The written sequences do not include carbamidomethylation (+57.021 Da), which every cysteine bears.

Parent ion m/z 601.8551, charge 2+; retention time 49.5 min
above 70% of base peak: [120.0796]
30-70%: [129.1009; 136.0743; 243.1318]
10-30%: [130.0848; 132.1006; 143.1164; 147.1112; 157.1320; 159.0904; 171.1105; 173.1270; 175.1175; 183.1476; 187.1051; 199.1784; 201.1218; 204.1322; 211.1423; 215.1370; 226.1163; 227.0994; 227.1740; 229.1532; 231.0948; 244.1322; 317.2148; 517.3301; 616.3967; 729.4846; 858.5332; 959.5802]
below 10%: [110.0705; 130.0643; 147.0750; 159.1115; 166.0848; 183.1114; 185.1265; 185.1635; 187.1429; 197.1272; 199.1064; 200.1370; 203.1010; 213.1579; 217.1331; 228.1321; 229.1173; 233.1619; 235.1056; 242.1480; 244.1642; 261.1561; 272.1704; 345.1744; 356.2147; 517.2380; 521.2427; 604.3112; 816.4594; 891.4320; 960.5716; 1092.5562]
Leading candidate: GSVTELVSILGK [99%]
Modified residues: none; Elemental formula: C53H95N13O18; Intensity explained: 25%; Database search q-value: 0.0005; Neutral mass: 1201.696 Da; Peptide ends: one end was not made by the enzyme; Residues the ladder does not order: G1-V3, S8-I9
Explained peaks:
129.1009 y1-H2O
317.2148 y3
226.1163 b3-H2O
244.1322 b3
147.1112 y1
204.1322 y2
959.5802 y9
729.4846 y7
616.3967 y6
517.3301 y5
858.5332 y8
187.1051 y2-NH3
130.0848 y1-NH3
345.1744 b4

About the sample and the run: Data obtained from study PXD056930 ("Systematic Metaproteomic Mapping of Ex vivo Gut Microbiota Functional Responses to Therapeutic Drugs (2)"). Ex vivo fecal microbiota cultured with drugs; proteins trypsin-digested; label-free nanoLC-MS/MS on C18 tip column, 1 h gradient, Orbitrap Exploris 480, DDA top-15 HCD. Conditions of this sample: organism: human gut metagenome; material: feces (ex vivo cultured gut microbiota). The enzyme used for digestion was trypsin. Instrument and fragmentation method: Orbitrap Exploris 480, HCD.